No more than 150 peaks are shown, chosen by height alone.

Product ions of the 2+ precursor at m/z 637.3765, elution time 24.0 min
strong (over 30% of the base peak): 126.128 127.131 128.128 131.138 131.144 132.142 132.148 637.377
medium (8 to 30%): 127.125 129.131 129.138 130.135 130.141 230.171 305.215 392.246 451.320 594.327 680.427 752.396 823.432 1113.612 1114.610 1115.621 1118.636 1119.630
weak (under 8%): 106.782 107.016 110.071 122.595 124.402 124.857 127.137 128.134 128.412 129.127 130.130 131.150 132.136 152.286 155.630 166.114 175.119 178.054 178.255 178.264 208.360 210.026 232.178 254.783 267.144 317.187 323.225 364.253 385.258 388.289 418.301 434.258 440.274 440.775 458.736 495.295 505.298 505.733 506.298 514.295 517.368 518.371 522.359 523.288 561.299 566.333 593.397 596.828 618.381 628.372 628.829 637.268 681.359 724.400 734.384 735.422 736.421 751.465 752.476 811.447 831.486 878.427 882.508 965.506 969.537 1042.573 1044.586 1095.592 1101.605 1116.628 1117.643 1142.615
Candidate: [TMTpro]-SMASAAK[TMTpro]
Probability correct: 99%
PTMs: a TMTpro tag on the N-terminus and a TMTpro tag on K7 | Precursor error: +2.2 ppm | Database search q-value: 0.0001 | Source protein: Cytochrome c oxidase subunit 6A2, mitochondrial (Cox6a2, P43023) | Location: 11-17 | Organism: Mus musculus | Order not fixed by the main ion series: none
Ion assignments: 451.320: y1 | 522.359: y2 | 593.397: y3 | 680.427: y4 | 751.465: y5 | 882.508: y6 | 392.246: b1 | 523.288: b2 | 594.327: b3 | 681.359: b4 | 752.396: b5 | 823.432: b6 | 734.384: b5-H2O | 364.253: a1 | 495.295: a2 | 566.333: a3 | 724.400: a5 | 628.372: parent-H2O²⁺ | 637.377: parent²⁺ | 305.215: cleaved tag | 126.128: reporter ion | 127.125: reporter ion | 127.131: reporter ion | 127.137: reporter ion | 128.128: reporter ion | 128.134: reporter ion | 129.127: reporter ion | 129.131: reporter ion | 129.138: reporter ion | 130.130: reporter ion | 130.135: reporter ion | 130.141: reporter ion | 131.138: reporter ion | 131.144: reporter ion | 131.150: reporter ion | 132.136: reporter ion | 132.142: reporter ion | 132.148: reporter ion

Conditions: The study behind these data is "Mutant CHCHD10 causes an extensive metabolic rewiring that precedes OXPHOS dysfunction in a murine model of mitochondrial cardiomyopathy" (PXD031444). Species of origin: Mus musculus. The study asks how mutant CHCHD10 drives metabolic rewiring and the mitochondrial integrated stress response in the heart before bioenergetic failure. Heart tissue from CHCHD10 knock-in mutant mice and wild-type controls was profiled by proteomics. The sample: material: heart. Cleavage enzyme: trypsin. Precursors were fragmented using HCD; instrument: Orbitrap Fusion Lumos.